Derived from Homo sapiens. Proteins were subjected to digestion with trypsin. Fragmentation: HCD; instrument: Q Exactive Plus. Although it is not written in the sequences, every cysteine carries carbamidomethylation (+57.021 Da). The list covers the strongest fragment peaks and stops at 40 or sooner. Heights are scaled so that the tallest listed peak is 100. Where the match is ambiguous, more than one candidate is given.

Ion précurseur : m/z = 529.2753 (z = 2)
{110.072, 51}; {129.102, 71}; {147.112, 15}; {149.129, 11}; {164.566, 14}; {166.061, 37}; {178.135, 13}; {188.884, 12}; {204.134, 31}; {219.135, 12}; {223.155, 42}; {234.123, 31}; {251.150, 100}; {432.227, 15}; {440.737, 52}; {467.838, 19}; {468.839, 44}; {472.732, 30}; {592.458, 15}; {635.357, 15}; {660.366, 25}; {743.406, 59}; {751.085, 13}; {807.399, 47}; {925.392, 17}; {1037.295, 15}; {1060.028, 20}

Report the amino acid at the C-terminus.
Lysine, written K.

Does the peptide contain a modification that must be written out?
Yes, this peptide has oxidation on M3.

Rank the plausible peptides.
1) LHM(ox)SLQQGK, near certain

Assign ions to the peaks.
mz,ion
251.150,b2
129.102,y1-18
743.406,y7-64
440.737,y8-64(2+)
110.072,imm H
807.399,y7
223.155,a2
204.134,y2
472.732,y8(2+)
660.366,y6
147.112,y1